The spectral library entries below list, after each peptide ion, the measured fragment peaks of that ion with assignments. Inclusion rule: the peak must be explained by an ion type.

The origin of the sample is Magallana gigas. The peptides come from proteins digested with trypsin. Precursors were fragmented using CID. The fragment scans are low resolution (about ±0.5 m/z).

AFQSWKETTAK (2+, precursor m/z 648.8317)
191.17 = 45 "a2"
420.33 = 180 "y4"
434.18 = 49 "b4"
540.08 = 364 "y9++"
549.30 = 239 "y5"
602.29 = 82 "b5-H2O"
613.39 = 179 "y10++"
640.09 = 999 "precursor-H2O++"
677.49 = 315 "y6"
678.49 = 88 "y6 M+1"
748.46 = 43 "b6"
859.51 = 57 "b7-H2O"
863.45 = 263 "y7"
864.52 = 79 "y7 M+1"
877.50 = 161 "b7"
878.50 = 46 "b7 M+1"
932.45 = 69 "y8-H2O"
950.51 = 629 "y8"
951.54 = 239 "y8 M+1"
1061.56 = 85 "b9-H2O or y9-NH3"
1078.59 = 150 "y9"
1150.53 = 107 "b10"
1151.59 = 74 "b10 M+1"
Assignment confidence: 99%